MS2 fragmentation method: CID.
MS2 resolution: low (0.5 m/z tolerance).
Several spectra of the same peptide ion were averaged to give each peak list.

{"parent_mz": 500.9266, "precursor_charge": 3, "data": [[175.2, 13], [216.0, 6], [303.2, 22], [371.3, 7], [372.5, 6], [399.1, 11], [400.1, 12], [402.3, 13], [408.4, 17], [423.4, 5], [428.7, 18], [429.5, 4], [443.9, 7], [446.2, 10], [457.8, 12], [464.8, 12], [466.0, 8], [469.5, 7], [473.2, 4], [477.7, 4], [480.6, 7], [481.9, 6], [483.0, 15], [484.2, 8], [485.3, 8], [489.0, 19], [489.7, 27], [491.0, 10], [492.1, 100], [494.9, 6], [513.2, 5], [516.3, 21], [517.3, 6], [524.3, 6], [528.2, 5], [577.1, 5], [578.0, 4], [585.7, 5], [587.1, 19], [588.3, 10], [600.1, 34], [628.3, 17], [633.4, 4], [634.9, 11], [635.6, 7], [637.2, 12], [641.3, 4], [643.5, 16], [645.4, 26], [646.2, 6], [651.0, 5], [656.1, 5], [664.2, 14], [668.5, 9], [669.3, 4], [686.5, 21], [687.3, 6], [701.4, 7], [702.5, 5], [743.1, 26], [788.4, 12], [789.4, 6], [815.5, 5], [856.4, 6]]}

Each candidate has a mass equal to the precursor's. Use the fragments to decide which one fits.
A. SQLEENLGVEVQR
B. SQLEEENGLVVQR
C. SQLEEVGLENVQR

Chosen: C (SQLEEVGLENVQR).

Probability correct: 0.99
Fragment annotation: y1 = 175.2, b2 = 216.0, y2 = 303.2, y3 = 402.3, y7^2+ = 408.4, b8^2+ = 428.7, y8^2+ = 457.8, y4 = 516.3, y4 isotope = 517.3, y10^2+ or b5 = 587.1, b11^2+ = 600.1, y5-NH3 = 628.3, y11^2+ = 643.5, y5 = 645.4, b12^2+ = 664.2, b6 = 686.5, y7 = 815.5, b8 = 856.4